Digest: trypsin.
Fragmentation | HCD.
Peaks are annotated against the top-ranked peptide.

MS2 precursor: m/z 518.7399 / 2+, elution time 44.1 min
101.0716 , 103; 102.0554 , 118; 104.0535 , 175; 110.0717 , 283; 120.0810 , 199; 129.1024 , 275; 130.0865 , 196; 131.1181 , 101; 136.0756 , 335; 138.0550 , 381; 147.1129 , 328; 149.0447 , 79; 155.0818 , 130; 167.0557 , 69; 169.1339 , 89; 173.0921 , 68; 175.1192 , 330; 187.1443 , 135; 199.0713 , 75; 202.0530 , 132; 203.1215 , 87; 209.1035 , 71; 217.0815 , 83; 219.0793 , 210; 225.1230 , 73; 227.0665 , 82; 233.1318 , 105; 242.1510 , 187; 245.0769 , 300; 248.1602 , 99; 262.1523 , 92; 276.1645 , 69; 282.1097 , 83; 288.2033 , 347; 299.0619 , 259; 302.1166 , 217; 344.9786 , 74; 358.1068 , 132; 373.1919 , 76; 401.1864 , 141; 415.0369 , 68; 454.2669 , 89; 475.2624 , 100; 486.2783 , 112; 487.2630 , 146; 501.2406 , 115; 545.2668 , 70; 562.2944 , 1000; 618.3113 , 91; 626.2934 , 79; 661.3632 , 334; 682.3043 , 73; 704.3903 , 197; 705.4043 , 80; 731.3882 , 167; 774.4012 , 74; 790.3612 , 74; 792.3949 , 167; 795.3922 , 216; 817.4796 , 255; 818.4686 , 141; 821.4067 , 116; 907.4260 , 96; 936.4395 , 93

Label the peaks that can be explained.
{"y1": 175.12, "y2": 262.15, "y4": 475.26, "y5": 562.29, "y6": 661.36, "y8": 907.43, "b2": 245.08, "y5-NH3": 545.27, "b2-H2O": 227.07, "b3-H2O": 358.11, "a1": 102.06, "a2": 217.08, "imm. M": 104.05}

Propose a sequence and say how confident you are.
- EDMVSNVSR (0.99)